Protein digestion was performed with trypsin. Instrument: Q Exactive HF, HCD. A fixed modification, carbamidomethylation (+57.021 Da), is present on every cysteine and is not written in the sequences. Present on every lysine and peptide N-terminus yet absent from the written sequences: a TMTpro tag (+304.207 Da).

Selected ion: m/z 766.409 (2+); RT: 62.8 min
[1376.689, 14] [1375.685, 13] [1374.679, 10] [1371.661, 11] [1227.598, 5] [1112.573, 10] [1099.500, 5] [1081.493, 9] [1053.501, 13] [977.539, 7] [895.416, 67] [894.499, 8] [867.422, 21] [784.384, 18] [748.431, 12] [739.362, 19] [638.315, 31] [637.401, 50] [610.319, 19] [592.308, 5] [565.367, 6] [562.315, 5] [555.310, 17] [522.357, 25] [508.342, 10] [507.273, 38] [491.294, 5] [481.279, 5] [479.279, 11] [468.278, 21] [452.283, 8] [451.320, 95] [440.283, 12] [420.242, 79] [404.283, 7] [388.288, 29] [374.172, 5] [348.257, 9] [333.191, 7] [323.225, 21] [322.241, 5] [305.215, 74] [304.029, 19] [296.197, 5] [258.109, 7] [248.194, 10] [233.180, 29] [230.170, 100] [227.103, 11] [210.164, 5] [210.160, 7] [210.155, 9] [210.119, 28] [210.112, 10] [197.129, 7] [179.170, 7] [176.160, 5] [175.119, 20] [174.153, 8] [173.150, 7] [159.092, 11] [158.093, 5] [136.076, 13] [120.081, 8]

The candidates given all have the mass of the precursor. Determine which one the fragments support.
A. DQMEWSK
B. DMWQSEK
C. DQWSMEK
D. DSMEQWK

Answer: D (DSMEQWK). Per candidate, the matched b and y ions number 4 for A, 4 for B, 4 for C and 9 for D.

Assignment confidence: near certain
Fragment matches: 451.320 y1; 637.401 y2; 894.499 y4; 1112.573 y6; 420.242 b1; 507.273 b2; 638.315 b3; 895.416 b5; 1081.493 b6; 748.431 y3-NH3; 479.279 a2; 610.319 a3; 867.422 a5; 1053.501 a6; 159.092 immonium W; 305.215 intact tag